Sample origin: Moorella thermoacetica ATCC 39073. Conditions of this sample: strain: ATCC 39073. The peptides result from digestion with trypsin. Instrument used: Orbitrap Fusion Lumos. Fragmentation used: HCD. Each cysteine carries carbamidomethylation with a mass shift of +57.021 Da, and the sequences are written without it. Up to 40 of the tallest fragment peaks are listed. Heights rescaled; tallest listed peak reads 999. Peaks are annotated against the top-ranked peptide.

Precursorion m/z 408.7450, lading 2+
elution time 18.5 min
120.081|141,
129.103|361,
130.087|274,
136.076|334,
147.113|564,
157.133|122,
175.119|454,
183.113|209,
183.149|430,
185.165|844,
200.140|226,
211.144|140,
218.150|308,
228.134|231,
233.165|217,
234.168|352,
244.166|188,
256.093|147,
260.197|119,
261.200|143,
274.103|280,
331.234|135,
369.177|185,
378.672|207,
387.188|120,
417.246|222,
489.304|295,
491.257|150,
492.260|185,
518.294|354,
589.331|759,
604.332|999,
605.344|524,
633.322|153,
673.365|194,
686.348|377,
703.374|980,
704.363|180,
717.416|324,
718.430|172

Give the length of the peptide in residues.
A total of 8 residues.

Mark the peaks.
147.113 → y1
218.150 → y2
331.234 → y3
489.304 → y5
604.332 → y6
717.416 → y7
129.103 → y1-H2O
130.087 → y1-NH3
200.140 → y2-H2O
185.165 → a2
256.093 → internal DGT-H2O
274.103 → internal DGT
387.188 → internal IDGT

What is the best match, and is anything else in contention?
VIDGTLAK (high, 99%)